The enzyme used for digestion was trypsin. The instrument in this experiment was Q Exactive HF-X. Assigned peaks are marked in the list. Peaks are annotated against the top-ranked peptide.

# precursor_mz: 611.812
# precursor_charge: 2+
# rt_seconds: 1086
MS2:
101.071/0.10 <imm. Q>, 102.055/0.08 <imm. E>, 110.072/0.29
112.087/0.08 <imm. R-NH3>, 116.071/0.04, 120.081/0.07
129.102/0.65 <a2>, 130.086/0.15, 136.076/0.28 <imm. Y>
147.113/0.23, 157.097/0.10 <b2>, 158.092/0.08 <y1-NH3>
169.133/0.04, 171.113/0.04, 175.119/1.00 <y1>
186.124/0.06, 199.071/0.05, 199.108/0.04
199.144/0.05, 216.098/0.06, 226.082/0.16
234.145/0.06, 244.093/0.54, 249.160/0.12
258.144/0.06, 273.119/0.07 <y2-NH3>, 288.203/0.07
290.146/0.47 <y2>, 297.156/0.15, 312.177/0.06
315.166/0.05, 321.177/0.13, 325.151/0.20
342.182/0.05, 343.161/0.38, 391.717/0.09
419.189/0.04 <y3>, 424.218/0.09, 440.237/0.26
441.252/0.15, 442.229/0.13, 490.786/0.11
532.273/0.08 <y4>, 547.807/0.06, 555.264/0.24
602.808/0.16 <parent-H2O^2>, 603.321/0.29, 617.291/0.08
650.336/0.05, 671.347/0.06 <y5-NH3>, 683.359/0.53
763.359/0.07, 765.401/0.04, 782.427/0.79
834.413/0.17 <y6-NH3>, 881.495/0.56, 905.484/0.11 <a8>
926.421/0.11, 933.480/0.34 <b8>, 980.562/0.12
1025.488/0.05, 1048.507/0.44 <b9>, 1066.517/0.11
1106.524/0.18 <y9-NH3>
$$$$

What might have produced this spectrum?
VGSQYRLEDR, probability 99%

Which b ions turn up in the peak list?
b2, b8 and b9.

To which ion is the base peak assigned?
You are looking at y1 at m/z 175.119, which corresponds to the last residue (R), charge 1+.

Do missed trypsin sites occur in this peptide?
Yes, 1; the enzyme did not cut after R6.

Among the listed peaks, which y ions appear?
y1, y2, y3 and y4.